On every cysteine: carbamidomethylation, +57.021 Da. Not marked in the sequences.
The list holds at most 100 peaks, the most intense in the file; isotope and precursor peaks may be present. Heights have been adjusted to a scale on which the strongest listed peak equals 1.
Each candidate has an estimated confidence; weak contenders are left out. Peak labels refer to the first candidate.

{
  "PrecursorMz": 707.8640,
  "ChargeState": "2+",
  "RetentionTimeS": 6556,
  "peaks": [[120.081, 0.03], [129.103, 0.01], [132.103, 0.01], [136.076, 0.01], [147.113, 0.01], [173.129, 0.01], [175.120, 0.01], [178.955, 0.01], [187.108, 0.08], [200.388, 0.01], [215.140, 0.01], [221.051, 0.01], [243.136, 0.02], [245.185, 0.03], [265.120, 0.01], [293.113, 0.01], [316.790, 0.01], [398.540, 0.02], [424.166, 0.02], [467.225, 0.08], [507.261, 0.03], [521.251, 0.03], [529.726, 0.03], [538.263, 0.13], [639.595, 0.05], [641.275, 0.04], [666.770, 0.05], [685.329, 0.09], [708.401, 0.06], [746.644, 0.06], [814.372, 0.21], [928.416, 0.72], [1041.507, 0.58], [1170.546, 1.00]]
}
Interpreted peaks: F immonium (120.08), y1 (132.10), internal-LE-28 (215.14), internal-LE (243.14), y2 (245.19), b4 (467.23), b9^2 (521.25), b5 (538.26), b6 (685.33), b7 (814.37), b8 (928.42), b9 (1041.51), b10 (1170.55)
Candidate sequences:
1. TDLHAFENLEII - 99%
PTMs: none; Molecular formula: C64H99N15O21; Calculated mass: 1413.7140 Da; Precursor error: -0.4 ppm; Matched intensity: 85%; Backbone bonds with an ion: 8 of 11; Peptide ends: one end was not made by the enzyme; Residues whose order the peaks leave open: T1-H4

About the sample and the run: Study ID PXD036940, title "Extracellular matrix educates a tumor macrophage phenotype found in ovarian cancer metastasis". The biological source of the sample is Homo sapiens. Conditions of this sample: clinical group: ovarian cancer metastasis; extract: ECM enrichment, urea solubilization, trypsin digest. Enzyme used for proteolysis: trypsin. Spectra were acquired on Q Exactive.